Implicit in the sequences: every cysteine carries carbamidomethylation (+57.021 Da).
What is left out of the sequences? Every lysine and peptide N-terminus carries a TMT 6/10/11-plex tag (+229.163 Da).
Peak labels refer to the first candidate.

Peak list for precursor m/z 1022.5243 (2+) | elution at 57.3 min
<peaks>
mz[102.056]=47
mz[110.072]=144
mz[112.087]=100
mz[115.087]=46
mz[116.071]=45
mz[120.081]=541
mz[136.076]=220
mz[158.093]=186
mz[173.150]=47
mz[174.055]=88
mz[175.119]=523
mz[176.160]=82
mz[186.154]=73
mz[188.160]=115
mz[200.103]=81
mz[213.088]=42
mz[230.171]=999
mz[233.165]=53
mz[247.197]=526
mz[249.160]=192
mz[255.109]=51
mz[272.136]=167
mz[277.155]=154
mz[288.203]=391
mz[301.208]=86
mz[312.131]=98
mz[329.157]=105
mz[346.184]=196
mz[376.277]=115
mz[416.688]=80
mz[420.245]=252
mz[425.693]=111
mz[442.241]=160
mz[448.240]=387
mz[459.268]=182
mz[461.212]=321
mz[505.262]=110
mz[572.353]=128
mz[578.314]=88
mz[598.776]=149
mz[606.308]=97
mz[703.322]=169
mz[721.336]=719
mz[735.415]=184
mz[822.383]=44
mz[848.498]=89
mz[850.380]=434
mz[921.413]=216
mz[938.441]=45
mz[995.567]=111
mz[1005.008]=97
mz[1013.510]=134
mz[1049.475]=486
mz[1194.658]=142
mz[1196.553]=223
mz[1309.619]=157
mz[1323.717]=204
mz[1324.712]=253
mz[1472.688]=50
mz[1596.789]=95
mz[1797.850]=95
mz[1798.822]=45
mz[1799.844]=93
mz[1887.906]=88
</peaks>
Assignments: 230.171 intact tag | 721.336 b4 | 120.081 F immonium | 175.119 y1 | 1049.475 b7 | 850.380 b5 | 448.240 b1 | 1324.712 y11 13C | 420.245 a1 | 1196.553 b8 | 136.076 Y immonium | 921.413 b6 | 1323.717 y11 | 346.184 y3 | 249.160 internal IY-CO | 158.093 y1-NH3 | 735.415 y6 | 459.268 y4 | 703.322 b4-H2O | 272.136 y2-NH3 | 442.241 y4-NH3 | 1309.619 b9 | 277.155 internal IY | 1194.658 y10 | 1013.510 parent-H2O++ | 572.353 y5 | 995.567 y8 | 505.262 b2 | 329.157 y3-NH3 | 112.087 R-NH3 immonium | 606.308 b3 | 1596.789 y14 | 848.498 y7 | 578.314 a3 | 200.103 internal AQ | 1472.688 b10 | 102.056 E immonium | 822.383 a5
Likeliest peptide: W[+31.9898]GTDEAQFIYILGNR (confidence 0.90)
Modified residues: dioxidation on W1 | Molecular formula: C90[13C]4H139N22[15N]O28 | Error: +3.7 ppm | Intensity explained: 73% | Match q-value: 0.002 | Measured neutral mass: 2043.034 Da | Order taken from the database: G13-N14

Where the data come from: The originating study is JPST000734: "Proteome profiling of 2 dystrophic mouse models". The biological source of the sample is Mus musculus. Sample conditions: strain: C57BL/6 background; material: tibialis anterior muscle; health: mixed: healthy and Duchenne muscular dystrophy models; time: 80 weeks of age; multiplexed genotypes: wild type, mdx, mdx52 (3 mice each); fraction: IEF fraction 39. The peptides come from proteins digested with trypsin. Instrument: Q Exactive (fragmentation by HCD).